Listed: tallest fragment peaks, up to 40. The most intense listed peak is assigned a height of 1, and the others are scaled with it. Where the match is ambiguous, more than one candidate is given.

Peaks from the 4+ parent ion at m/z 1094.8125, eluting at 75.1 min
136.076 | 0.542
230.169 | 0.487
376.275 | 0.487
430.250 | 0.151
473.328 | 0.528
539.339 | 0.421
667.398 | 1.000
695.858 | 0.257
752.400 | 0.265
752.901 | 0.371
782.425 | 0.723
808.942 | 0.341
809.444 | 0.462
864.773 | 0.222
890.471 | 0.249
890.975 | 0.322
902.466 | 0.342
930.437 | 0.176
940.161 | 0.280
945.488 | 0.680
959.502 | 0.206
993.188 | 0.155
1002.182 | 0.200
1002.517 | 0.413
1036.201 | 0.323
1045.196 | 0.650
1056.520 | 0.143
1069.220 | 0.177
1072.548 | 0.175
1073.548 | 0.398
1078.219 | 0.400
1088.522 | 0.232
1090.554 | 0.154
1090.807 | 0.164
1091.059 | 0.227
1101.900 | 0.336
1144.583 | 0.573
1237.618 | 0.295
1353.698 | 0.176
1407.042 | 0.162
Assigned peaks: y1 +K[TMT6plex] at 376.275; y2 +Y at 539.339; y4 +GA at 667.398; y5 +D at 782.425; y6 +Y at 945.488; y7 +Q at 1073.548; y8 +A at 1144.583; b2 +[TMT6plex]-EA at 430.250; b8 at 1088.522; b14^2 at 930.437; b18^3 at 864.773; b19^3 +L at 902.466; b20^3 +L at 940.161; b22^3 +GE at 1002.182; b23^3 +E at 1045.196; b24^3 +V at 1078.219; b25^3 +A at 1101.900; y7-NH3 at 1056.520; prec-NH3^4 at 1090.554; imm(Y) at 136.076; cleaved tag at 230.169; b22^3+i at 1002.517; prec-NH3^4+i at 1090.807; prec-NH3^4+2i at 1091.059
Ranked matches:
1. [TMT6plex]-EAINQGMDEELERDEK[TMT6plex]VFLLGEEVAQYDGAYK[TMT6plex], high
PTMs: a TMT 6/10/11-plex tag on the N-terminus, a TMT 6/10/11-plex tag on K16 and a TMT 6/10/11-plex tag on K32 | Theoretical neutral mass: 4375.2138 Da | Precursor error: +1.6 ppm | Bonds covered: 15 of 31 | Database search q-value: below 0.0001 | From protein: Pyruvate dehydrogenase E1 component subunit beta, mitochondrial (Pdhb, Q9D051) | Taxon: Mus musculus | Precursor neutral mass: 4375.221 Da

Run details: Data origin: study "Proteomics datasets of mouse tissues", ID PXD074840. The sample derives from Mus musculus. Tissue-resolved proteome and N-glycoproteome atlas of adult male and female C57BL/6N mice across many tissues. Each tissue was analysed as a TMT 11-plex set of five males and five females plus a pooled reference. Sample details: strain: C57BL/6N; sex: male and female mixed in TMT set. Digestion protease: trypsin. MS2 spectra: HCD, acquired on Orbitrap Exploris 240.